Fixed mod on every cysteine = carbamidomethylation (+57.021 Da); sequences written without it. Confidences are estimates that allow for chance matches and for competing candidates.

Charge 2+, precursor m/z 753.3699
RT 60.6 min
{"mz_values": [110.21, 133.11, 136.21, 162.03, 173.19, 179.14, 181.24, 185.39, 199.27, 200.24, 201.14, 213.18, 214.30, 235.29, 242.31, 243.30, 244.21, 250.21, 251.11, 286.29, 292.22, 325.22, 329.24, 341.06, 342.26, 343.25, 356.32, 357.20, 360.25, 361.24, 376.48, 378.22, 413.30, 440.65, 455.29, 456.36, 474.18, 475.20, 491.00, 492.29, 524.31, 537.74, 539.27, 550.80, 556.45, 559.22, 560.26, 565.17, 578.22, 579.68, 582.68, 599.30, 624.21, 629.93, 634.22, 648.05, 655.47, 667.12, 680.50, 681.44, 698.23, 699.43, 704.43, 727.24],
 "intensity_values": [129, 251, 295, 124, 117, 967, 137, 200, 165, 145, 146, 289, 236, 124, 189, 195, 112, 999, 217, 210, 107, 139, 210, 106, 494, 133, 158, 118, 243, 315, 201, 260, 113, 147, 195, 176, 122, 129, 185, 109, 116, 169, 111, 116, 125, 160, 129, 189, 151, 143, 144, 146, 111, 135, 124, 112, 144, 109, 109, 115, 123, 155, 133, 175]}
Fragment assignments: y1 +C 179.14 | y2 +A 250.21 | y3 +Q 378.22 | b3 +VNQ 342.26 | b4 +I 455.29 | b6 +GS 599.30 | y3-H2O 360.25 | y3-NH3 361.24 | b3-NH3 325.22 | b7-NH3 681.44
First choice: VNQIGSVTESLQAC (tentative, 50%); alternatively VNQIGSVTESIQAC (tentative, 50%)
Mass alone cannot separate the I and L versions.
Observed mass: 1504.725 Da

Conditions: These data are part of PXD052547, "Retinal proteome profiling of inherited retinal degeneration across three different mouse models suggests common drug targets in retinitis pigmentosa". Origin (species): Mus musculus. Sample conditions: material: retina; genotype: RhoP23H/WT heterozygous; health: retinitis pigmentosa model (autosomal dominant). Proteins were proteolysed with trypsin. Tandem mass spectra were obtained on Orbitrap Fusion Lumos by means of HCD fragmentation. Fragments were measured at unit resolution, so match them within 0.5 m/z.